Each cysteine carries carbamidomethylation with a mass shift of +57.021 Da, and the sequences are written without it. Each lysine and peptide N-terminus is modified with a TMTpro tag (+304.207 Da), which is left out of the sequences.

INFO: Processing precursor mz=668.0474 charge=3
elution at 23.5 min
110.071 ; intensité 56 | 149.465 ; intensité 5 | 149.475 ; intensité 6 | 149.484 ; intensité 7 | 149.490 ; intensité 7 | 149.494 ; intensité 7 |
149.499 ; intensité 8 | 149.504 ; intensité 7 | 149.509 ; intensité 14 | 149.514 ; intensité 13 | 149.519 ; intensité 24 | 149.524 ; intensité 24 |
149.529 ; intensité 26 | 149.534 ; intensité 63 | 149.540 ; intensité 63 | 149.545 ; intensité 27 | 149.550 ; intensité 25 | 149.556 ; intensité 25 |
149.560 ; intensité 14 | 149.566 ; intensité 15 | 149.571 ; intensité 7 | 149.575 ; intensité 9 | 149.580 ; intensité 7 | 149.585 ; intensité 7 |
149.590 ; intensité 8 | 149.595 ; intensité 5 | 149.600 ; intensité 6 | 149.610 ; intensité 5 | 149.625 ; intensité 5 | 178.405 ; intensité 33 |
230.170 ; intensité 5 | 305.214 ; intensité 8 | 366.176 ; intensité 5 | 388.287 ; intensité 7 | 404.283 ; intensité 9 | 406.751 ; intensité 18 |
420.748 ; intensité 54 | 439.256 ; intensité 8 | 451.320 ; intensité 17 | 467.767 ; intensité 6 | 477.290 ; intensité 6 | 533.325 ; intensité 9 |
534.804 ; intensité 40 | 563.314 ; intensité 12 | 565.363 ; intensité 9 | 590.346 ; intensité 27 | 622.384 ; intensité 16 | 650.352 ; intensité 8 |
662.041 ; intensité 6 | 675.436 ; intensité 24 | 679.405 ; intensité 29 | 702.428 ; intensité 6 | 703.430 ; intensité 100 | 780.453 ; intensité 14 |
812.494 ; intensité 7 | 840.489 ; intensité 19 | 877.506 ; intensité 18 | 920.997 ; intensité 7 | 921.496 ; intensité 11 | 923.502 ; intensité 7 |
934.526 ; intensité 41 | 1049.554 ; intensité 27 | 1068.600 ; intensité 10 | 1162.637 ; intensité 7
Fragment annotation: 703.43 b4 | 110.07 H immonium | 420.75 b5(2+) | 934.53 y7 | 534.80 b7(2+) | 679.41 y4 | 1049.55 y8 | 590.35 b3 | 675.44 a4 | 840.49 b5 | 877.51 y6 | 451.32 y1 | 622.38 y3 | 780.45 y5 | 563.31 b8(2+) | 1068.60 b7 | 565.36 y2 | 404.28 b1 | 533.33 b2 | 439.26 y6(2+) | 305.21 intact tag | 650.35 y10(2+) | 1162.64 y9 | 812.49 a5 | 467.77 y7(2+) | 477.29 b6(2+) | 662.04 precursor-H2O(3+) | 366.18 int. HIN[Deamidated]
Possible peptides:
1) VEGLHIN[Deamidated]GPTGGNK, 0.99
Molecular formula: C75[13C]14H146N20[15N]4O27
Intensity explained: 53%
Taxon: Homo sapiens
Observed mass: 2001.120 Da
Residues the ladder does not order: none

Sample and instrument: Sample origin: Homo sapiens. Peptides were produced with trypsin as the protease. The fragmentation method was HCD, and the measurements were made on Orbitrap Fusion Lumos.